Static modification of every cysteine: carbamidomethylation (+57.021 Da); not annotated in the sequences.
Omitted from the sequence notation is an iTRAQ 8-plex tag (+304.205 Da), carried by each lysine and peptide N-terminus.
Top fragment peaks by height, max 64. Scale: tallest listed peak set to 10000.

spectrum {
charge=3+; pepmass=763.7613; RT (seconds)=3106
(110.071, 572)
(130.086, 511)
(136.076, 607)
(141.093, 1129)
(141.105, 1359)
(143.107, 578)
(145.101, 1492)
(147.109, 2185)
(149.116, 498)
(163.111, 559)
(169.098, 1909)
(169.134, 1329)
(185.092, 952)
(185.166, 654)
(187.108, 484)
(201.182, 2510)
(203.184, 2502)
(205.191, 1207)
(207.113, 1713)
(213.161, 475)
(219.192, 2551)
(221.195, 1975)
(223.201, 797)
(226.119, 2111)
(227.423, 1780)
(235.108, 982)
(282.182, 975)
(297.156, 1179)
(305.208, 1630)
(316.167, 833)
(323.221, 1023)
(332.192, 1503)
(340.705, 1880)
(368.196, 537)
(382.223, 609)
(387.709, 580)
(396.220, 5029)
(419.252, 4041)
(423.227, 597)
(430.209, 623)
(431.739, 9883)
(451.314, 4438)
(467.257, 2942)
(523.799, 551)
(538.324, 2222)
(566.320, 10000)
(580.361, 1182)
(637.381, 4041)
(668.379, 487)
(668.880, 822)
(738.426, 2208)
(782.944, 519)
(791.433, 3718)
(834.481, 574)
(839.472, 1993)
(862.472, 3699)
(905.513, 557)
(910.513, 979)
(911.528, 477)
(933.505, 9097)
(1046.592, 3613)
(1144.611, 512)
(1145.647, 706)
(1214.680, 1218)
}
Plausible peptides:
* NFPQAALVSFATTGEK, 0.99
Mods: only the fixed ones | Molecular formula: C90[13C]14H165N25[15N]2O30 | Monoisotopic mass: 2288.2626 Da | Intensity explained: 53% | Observed mass: 2288.262 Da
Ion assignments: 566.320 [b2] | 933.505 [b6] | 451.314 [y1] | 419.252 [b1] | 637.381 [y3] | 791.433 [b4] | 862.472 [b5] | 1046.592 [b7] | 538.324 [a2] | 738.426 [y4] | 226.119 [internal-PQ] | 839.472 [y5] | 169.098 [internal-VS-H2O] | 207.113 [internal-SF-CO] | 1214.680 [b9-H2O] | 580.361 [y2] | 297.156 [internal-PQA] | 235.108 [internal-SF] | 910.513 [y6] | 1145.647 [b8] | 185.166 [internal-LV-CO] | 905.513 [a6] | 1144.611 [y8] | 187.108 [internal-VS] | 213.161 [internal-LV]

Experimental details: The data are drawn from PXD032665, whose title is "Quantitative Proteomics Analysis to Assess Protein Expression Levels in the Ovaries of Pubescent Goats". The sample under study is from Capra hircus. Sample conditions: strain: Anhui white goat; material: ovary; itraq mix: prepubertal and pubertal ovaries. Peptides were produced with trypsin as the protease. Instrument = Q Exactive HF.